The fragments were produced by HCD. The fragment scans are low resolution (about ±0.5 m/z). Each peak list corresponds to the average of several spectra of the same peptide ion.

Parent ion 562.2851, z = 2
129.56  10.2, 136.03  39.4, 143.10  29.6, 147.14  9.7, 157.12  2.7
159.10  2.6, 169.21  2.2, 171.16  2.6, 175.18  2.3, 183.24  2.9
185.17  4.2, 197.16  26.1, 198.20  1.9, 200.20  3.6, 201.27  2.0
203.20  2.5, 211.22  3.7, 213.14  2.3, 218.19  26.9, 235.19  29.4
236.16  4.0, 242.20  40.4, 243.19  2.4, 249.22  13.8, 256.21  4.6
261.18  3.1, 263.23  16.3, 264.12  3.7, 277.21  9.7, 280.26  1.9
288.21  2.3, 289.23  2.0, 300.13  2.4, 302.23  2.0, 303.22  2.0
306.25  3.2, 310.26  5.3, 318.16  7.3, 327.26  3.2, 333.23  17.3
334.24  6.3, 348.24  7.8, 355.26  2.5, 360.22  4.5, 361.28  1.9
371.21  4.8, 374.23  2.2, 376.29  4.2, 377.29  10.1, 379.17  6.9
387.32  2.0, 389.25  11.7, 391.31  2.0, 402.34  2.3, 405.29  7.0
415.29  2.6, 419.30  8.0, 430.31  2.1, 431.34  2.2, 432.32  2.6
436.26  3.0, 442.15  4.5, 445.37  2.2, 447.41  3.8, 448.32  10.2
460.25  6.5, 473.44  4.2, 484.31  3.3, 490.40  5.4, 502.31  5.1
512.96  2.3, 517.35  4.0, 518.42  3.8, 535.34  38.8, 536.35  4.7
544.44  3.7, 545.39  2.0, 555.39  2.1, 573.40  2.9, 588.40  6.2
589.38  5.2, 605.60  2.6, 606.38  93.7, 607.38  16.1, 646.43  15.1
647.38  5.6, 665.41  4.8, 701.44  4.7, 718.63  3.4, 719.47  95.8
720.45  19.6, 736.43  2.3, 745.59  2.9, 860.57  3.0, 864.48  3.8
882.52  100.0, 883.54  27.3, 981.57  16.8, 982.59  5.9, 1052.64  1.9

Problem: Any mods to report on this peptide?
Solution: No reportable modification.

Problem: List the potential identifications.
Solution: AAVYLASDDAK, near certain, 99%

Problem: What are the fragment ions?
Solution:
882.52: y8
719.47: y7
606.38: y6
242.20: b3
136.03: Imm-Y
535.34: y5
143.10: b2
883.54: y8 iso1
218.19: y2
720.45: y7 iso1
333.23: y3
981.57: y9
607.38: y6 iso1
448.32: y4
377.29: a4
147.14: y1
405.29: b4
588.40: y6-H2O
982.59: y9 iso1
490.40: a5
536.35: y5 iso1
701.44: y7-H2O
517.35: y5-H2O
864.48: y8-H2O
200.20: y2-H2O
430.31: y4-H2O
387.32: b4-H2O
1052.64: y10

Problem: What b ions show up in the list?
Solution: b2, b3 and b4.

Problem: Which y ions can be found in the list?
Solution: y1, y2, y3, y4, y5, y6, y7, y8, y9 and y10.

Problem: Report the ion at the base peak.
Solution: That's y8 at m/z 882.52, in other words the last 8 residues (YLASDDAK), charge 1+.

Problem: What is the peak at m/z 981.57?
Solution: m/z 981.57, ion y9, the last 9 residues (VYLASDDAK), charge 1+.